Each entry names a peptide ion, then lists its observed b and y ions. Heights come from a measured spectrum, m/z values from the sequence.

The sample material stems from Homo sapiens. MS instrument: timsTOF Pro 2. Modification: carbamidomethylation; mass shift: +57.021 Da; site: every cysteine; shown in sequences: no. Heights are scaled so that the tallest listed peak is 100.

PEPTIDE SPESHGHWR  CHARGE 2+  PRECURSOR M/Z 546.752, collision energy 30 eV
314.135 100 b3
361.198 29 y2
401.167 30 b4
498.257 15 y3
555.279 51 y4
595.247 42 b6
692.338 13 y5
732.306 48 b7
779.370 77 y6
908.412 44 y7
918.385 35 b8

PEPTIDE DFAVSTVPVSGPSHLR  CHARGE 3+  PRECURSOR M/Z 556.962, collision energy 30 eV
263.103 24 b2
288.203 13 y2
334.140 39 b3
377.204 30 y7^2
425.262 16 y3
433.208 4 b4
475.264 100 y9^2
512.294 16 y4
524.799 21 y10^2
575.322 12 y11^2
609.347 12 y5
618.838 27 y12^2
666.368 26 y6
668.373 3 y13^2
753.400 46 y7
852.469 7 y8
949.521 66 y9

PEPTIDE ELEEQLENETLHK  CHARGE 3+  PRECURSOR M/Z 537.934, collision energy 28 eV
243.134 43 b2
284.172 94 y2
371.198 45 y6^2
372.177 42 b3
397.256 43 y3
435.719 42 y7^2
492.261 45 y8^2
498.303 52 y4
501.219 57 b4
556.291 100 y9^2
620.812 33 y10^2
627.346 21 y5
629.278 42 b5
685.333 25 y11^2
741.389 76 y6
741.875 21 y12^2
870.432 39 y7
871.404 35 b7
983.516 42 y8

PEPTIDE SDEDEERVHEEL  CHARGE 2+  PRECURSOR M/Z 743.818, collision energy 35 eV
390.187 37 y3
447.136 93 b4
527.246 100 y4
705.221 47 b6
782.416 18 y6
861.322 39 b7
911.458 18 y7
960.391 18 b8
1155.528 39 y9

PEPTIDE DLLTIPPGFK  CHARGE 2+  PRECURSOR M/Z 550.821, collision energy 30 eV
229.118 18 b2
294.181 3 y2
342.202 19 b3
351.203 16 y3
443.250 3 b4
448.255 24 y4
545.308 100 y5
658.392 27 y6
759.440 38 y7
807.461 12 b8
872.524 14 y8

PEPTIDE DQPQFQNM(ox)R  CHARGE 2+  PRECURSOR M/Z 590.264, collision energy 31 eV
244.093 47 b2
436.197 44 y3
469.204 55 b4
564.256 63 y4
711.324 51 y5
839.383 26 y6
936.436 100 y7

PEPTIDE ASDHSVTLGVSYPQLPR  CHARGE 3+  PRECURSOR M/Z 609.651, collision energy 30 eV
272.172 30 y2
305.687 41 y5^2
385.256 27 y3
387.219 31 y6^2
411.162 33 b4
430.735 24 y7^2
434.712 19 b9^2
484.246 40 b10^2
498.194 27 b5
513.314 19 y4
527.762 35 b11^2
597.263 25 b6
610.367 100 y5
698.310 28 b7
773.430 32 y6
778.391 22 b15^2
811.394 12 b8
860.462 45 y7
868.416 41 b9
878.455 13 y16^2
959.531 35 y8
967.484 33 b10
1016.552 7 y9
1054.516 28 b11

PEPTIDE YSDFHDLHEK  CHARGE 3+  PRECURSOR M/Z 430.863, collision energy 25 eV
276.155 36 y2
366.130 24 b3
389.696 36 y6^2
413.214 27 y3
463.230 41 y7^2
520.743 41 y8^2
526.298 44 y4
564.259 100 y9^2
572.738 35 b9^2
641.325 28 y5
765.284 22 b6
778.384 15 y6
925.453 16 y7

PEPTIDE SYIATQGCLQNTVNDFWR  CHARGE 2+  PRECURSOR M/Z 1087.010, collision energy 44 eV
361.198 65 y2
364.187 100 b3
435.224 38 b4
508.267 35 y3
536.271 61 b5
623.294 29 y4
664.330 52 b6
721.352 23 b7
737.337 63 y5
836.405 23 y6
881.382 24 b8
937.453 25 y7
994.466 50 b9
1051.496 9 y8
1179.554 9 y9
1236.568 9 b11
1637.749 11 y13